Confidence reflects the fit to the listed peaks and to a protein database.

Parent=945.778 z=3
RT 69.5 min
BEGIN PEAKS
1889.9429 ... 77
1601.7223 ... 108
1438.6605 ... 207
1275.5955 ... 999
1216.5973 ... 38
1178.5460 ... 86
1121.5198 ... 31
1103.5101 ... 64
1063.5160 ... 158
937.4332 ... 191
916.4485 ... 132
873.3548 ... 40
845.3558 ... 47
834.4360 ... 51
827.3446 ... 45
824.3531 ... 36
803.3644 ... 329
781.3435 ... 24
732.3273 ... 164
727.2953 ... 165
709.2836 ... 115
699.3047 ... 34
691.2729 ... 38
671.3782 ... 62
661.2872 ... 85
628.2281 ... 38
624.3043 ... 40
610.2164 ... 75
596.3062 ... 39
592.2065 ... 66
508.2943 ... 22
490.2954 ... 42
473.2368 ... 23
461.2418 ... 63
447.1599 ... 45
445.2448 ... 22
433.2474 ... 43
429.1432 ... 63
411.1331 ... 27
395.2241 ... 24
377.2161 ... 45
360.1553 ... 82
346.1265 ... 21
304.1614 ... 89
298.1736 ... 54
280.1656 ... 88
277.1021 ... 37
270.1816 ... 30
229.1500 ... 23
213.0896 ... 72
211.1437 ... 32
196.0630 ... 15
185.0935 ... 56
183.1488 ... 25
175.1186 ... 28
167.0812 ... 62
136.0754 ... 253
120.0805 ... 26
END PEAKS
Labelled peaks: y1 = 175.1186; y2 = 304.1614; y5 = 661.2872; y6 = 732.3273; y7 = 803.3644; y8 = 916.4485; y9 = 1063.5160; y10 = 1178.5460; y11 = 1275.5955; y12 = 1438.6605; y13 = 1601.7223; b5 = 628.2281; b6 = 727.2953; b7 = 824.3531; b8 = 937.4332; b10 = 1121.5198; b5-H2O = 610.2164; b6-H2O = 709.2836; b10-H2O = 1103.5101; b11-H2O = 1216.5973; a6 = 699.3047; int. PS-H2O = 167.0812; int. PL-CO = 183.1488; int. PS = 185.0935; int. PL = 211.1437; int. LPS-H2O = 280.1656; int. LPS = 298.1736; int. PDF = 360.1553; int. TYVP = 461.2418; int. PDFI = 473.2368; int. PSIYY = 624.3043; int. PLPSIY = 671.3782; Imm-F = 120.0805; Imm-Y = 136.0754
Leading candidate: EM[Oxidation]STYVPLPSIYYPDFIAANQDER - confident, 99%
Modified residues: oxidation on M2; Chemical formula: C128H187N29O42S; Calculated monoisotopic mass: 2834.3109 Da; Matched intensity: 81%; Bonds covered: 16 of 23; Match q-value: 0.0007; Stretches of unproven order: E1-Y5, P9-S10, N20-D22

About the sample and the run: Protein cleavage by trypsin.